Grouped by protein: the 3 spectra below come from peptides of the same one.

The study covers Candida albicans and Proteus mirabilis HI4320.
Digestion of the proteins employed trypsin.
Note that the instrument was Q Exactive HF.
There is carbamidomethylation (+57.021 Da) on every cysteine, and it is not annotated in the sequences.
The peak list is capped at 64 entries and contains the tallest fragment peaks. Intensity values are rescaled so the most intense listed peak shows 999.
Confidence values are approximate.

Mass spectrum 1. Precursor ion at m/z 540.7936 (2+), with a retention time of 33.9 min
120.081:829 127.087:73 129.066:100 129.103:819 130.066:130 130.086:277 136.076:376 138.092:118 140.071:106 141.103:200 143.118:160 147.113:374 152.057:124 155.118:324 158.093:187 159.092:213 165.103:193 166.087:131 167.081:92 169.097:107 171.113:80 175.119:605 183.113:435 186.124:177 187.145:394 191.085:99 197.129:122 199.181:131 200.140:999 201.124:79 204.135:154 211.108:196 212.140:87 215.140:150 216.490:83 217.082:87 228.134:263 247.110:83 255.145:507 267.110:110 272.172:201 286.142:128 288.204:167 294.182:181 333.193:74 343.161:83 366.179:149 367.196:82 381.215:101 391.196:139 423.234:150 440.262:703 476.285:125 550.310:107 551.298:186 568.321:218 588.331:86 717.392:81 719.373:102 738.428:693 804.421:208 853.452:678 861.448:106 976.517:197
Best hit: NLDGIQPAPR (very strong, 99%)
Assigned peaks: a2 = 200.140; y4 = 440.262; y7 = 738.428; y8 = 853.452; y1 = 175.119; y2-NH3 = 255.145; b2 = 228.134; y5 = 568.321; y2 = 272.172; b2-NH3 = 211.108; y1-NH3 = 158.093; y5-NH3 = 551.298; y4-NH3 = 423.234; int. LDG = 286.142; b3 = 343.161

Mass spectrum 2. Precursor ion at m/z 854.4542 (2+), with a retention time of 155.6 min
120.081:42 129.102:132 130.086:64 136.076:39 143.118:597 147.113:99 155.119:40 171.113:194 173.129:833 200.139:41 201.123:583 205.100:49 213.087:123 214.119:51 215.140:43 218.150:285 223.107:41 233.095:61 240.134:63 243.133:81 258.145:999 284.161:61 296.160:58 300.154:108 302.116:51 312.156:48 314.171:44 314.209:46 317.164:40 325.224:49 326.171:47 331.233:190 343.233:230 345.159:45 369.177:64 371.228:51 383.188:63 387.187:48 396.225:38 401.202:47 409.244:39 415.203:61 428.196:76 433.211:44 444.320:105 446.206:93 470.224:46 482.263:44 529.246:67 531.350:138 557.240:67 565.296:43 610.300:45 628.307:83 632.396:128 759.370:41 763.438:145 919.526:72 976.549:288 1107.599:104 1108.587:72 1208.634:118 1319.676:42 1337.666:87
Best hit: SLGIETMGGVMTSLIAK (very strong, 99%)
Assigned peaks: b3 = 258.145; a2 = 173.129; int. LG-CO = 143.118; b2 = 201.123; y10 = 976.549; y2 = 218.150; a4 = 343.233; int. LG = 171.113; y3 = 331.233; y7 = 763.438; y5 = 531.350; y1-H2O = 129.102; y6 = 632.396; y12 = 1208.634; int. GIE = 300.154; y4 = 444.320; y11 = 1107.599; y1 = 147.113; y13 = 1337.666; int. IE = 243.133; y9 = 919.526; y1-NH3 = 130.086; b3-H2O = 240.134; int. TM = 233.095; b4 = 371.228; int. GGV = 214.119; int. TM-CO = 205.100; int. GIET = 401.202; y3-NH3 = 314.209; int. MGGV = 345.159; int. MTSL = 433.211; b5-H2O = 482.263; int. IE-CO = 215.140; y13-H2O = 1319.676; y2-H2O = 200.139

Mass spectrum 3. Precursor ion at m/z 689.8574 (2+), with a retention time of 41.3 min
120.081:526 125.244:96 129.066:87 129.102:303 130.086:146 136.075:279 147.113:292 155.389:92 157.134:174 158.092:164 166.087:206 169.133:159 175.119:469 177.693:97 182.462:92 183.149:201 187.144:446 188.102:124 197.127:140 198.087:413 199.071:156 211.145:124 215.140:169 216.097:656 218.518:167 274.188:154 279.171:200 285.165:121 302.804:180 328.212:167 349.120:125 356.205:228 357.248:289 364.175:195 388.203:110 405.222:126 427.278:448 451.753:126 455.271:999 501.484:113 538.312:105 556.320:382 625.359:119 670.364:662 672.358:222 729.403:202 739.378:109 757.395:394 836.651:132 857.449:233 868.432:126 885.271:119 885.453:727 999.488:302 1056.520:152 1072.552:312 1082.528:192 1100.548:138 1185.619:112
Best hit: RQAVTNSQNTLF (very strong, 99%)
Assigned peaks: b4 = 455.271; b8 = 885.453; b6 = 670.364; Imm-F = 120.081; a4 = 427.278; b7 = 757.395; b5 = 556.320; a10 = 1072.552; b9 = 999.488; b3 = 356.205; y1 = 166.087; a7 = 729.403; y2 = 279.171; b10-H2O = 1082.528; a3 = 328.212; b10 = 1100.548; b8-NH3 = 868.432; b2 = 285.165; b7-H2O = 739.378; b5-H2O = 538.312

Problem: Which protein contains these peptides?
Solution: Chaperone protein DnaK (dnaK, B4F2V5, Proteus mirabilis).

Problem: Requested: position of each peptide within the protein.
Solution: RQAVTNSQNTLF (56-67), SLGIETMGGVMTSLIAK (398-414), NLDGIQPAPR (458-467).

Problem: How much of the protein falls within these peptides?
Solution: 39 of 641 residues; coverage 6%.